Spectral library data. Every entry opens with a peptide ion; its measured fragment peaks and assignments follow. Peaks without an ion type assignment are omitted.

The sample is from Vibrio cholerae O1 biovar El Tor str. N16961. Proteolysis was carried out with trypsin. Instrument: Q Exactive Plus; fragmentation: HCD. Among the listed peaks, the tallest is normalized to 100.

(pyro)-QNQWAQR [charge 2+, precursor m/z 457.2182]
101.071  23 = imm. Q, 158.091  6 = y1-NH3, 159.091  14 = imm. W, 175.118  52 = y1, 209.054  5 = b2-NH3
226.081  27 = b2, 243.107  21 = int(NQ), 286.151  5 = y2-NH3, 303.176  39 = y2, 337.110  6 = b3-NH3
354.138  34 = b3, 357.183  4 = y3-NH3, 374.213  100 = y3, 448.706  5 = precursor-NH3^2, 540.214  7 = b4
560.292  63 = y4, 671.318  6 = y5-NH3
Certainty: 0.99

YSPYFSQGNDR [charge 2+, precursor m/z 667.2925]
101.071  2 = imm. Q, 120.080  5 = imm. F, 136.075  32 = imm. Y, 157.096  3 = int(SP-CO), 175.118  14 = y1
185.091  3 = int(SP), 216.097  2 = int(SQ), 223.107  21 = a2, 233.127  54 = int(PY-CO), 251.101  7 = b2
261.122  35 = int(PY), 283.142  4 = int(YF-CO), 290.144  2 = y2, 311.139  2 = int(YF), 330.143  3 = b3-H2O
348.154  5 = b3, 404.187  2 = y3, 408.190  8 = int(PYF), 444.183  1 = y4-NH3, 461.208  16 = y4
493.718  1 = y8^2, 495.222  4 = int(SPYF), 533.729  2 = y9-NH3^2, 542.244  32 = y9^2, 571.259  2 = y5-H2O
572.239  5 = y5-NH3, 585.758  2 = y10^2, 589.266  13 = y5, 658.283  3 = b5, 659.274  4 = y6-NH3
676.298  59 = y6, 805.355  3 = y7-H2O, 806.344  4 = y7-NH3, 823.366  100 = y7, 969.406  2 = y8-NH3
986.428  41 = y8, 1066.452  3 = y9-NH3, 1083.480  41 = y9, 1170.511  3 = y10
Certainty: 0.99